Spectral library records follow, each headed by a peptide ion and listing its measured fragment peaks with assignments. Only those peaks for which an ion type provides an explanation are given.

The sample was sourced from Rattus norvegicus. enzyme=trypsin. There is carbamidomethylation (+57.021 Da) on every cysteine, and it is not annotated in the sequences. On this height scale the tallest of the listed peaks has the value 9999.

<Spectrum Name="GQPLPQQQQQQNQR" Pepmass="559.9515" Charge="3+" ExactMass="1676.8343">
<m_z>101.071 169.060 175.119 186.087 283.139 354.176 417.218 545.278 641.814 801.392 929.450 1057.506</m_z>
<y>2949 6083 4077 9999 1996 2334 2658 3613 2235 2070 2347 3471</y>
<label>"imm Q" "b2-NH3" "y1" "b2" "b3" "PQQ internal" "y3" "y4" "y10^2" "y6" "y7" "y8"</label>
</Spectrum>
Probability: 0.99

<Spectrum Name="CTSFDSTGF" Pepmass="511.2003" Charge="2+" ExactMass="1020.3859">
<m_z>120.081 131.081 133.043 141.066 159.076 161.092 166.086 171.076 185.055 189.087 203.066 205.097 207.112 223.107 234.090 235.107 244.074 262.085 263.102 331.106 349.116 350.135 451.181 468.190 478.174 496.184 593.200 611.212</m_z>
<y>9999 144 875 160 348 160 6557 1084 142 356 158 205 656 2090 797 432 417 950 292 1020 431 307 164 113 323 143 134 206</y>
<label>"imm F" "TG-CO internal" "a1" "TG-H2O internal" "TG internal" "TS-CO internal" "y1" "TS-H2O internal" "DS-H2O internal" "TS internal" "DS internal" "y2-H2O" "SF-CO internal" "y2" "a2" "SF internal" "b2-H2O" "b2" "FD internal" "b3-H2O" "b3" "SFD internal" "TSFD internal" "a4" "b4-H2O" "b4" "b5-H2O" "b5"</label>
</Spectrum>
Probability: 0.99

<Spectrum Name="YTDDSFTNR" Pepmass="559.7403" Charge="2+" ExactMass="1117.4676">
<m_z>120.081 136.075 158.092 175.118 237.123 265.117 537.275 624.308 739.334 854.363 955.409</m_z>
<y>743 9999 671 2057 1999 487 495 2492 1191 1843 942</y>
<label>"imm F" "imm Y" "y1-NH3" "y1" "a2" "b2" "y4" "y5" "y6" "y7" "y8"</label>
</Spectrum>
Probability: 0.99